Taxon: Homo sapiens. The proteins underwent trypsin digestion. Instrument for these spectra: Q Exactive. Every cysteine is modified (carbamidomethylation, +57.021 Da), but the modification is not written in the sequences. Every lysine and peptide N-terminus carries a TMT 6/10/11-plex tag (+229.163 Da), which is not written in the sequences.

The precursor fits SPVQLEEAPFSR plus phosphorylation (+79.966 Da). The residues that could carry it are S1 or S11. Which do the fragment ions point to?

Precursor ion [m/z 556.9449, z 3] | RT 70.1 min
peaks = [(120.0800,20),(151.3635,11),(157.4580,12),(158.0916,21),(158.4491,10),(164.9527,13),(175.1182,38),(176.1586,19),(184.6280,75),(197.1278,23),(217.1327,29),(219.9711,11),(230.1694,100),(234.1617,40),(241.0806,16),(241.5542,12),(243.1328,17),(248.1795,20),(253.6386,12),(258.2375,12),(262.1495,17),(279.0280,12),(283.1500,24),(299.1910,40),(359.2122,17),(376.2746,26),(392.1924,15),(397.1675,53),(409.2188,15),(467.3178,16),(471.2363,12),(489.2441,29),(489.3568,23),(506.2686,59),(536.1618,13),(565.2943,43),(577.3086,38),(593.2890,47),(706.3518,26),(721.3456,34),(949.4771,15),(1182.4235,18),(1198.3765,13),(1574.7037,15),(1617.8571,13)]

For b1 at 397.1675, y4 at 506.2686 and b3 at 593.2890, S1 gives a match and placement on S11 gives none. The site is S1, that is, S(+79.97)PVQLEEAPFSR.

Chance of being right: 0.99
Interpreted peaks:
* 230.1694 = tag ion
* 506.2686 = y4
* 397.1675 = b1
* 593.2890 = b3
* 565.2943 = a3
* 577.3086 = y5
* 175.1182 = y1
* 721.3456 = b4
* 489.2441 = y4-NH3
* 706.3518 = y6
* 197.1278 = internal PV
* 158.0916 = y1-NH3
* 120.0800 = imm. F
* 243.1328 = internal LE
* 262.1495 = y2
* 392.1924 = y3-NH3
* 409.2188 = y3
* 253.6386 = y4(2+)